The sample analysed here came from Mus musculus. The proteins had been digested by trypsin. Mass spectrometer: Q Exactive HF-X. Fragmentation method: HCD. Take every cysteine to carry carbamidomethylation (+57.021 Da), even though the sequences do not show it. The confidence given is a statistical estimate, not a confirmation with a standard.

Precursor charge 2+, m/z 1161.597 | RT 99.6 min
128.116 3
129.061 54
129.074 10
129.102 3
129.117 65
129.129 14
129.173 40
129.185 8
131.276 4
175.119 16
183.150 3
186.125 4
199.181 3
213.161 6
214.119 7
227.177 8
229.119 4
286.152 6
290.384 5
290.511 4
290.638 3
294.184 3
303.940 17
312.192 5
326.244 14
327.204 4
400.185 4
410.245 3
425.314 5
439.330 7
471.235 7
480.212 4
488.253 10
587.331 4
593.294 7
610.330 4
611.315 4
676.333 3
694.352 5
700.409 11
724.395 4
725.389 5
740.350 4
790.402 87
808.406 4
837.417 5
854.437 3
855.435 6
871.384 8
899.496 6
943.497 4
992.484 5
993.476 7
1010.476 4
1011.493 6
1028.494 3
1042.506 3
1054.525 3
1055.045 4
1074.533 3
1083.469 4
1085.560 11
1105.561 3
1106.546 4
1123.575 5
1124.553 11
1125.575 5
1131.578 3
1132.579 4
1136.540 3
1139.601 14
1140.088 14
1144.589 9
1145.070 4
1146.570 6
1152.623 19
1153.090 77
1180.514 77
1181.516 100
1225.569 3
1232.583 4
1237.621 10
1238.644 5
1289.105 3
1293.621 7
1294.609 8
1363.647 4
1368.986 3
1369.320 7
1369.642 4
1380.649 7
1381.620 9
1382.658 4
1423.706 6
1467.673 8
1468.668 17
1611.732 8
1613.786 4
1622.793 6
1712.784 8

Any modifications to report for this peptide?
No.

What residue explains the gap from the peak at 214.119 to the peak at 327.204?
Difference 113.085, in line with leucine or isoleucine (L/I) (residue mass 113.084).

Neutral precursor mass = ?
2321.179 Da, found by subtracting 1.00728 from the m/z and multiplying the difference by 2.

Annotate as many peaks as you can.
y1 = 175.12, a2 = 186.13, b2 = 214.12, y2-NH3 = 286.15, b3 = 327.20, y4-NH3 = 471.24, y4 = 488.25, y5 = 587.33, y6 = 700.41, b7-H2O = 725.39, y13++ = 790.40, b8 = 899.50, y8 = 943.50, y18++ = 1055.05, b19++ = 1074.53, b10 = 1085.56, parent-NH3++ = 1153.09, y10 = 1237.62, y12 = 1423.71, b14 = 1622.79

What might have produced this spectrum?
NVLSLTDRGEFFNELVGQQR - almost certain

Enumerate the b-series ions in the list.
b2, b3, b8, b10, b14 and b19.

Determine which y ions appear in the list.
y1, y4, y5, y6, y8, y10, y12, y13 and y18.

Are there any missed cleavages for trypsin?
1 skipped, after R8.

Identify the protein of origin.
Integrin beta-1 (Itgb1, P09055), residues 221 to 240.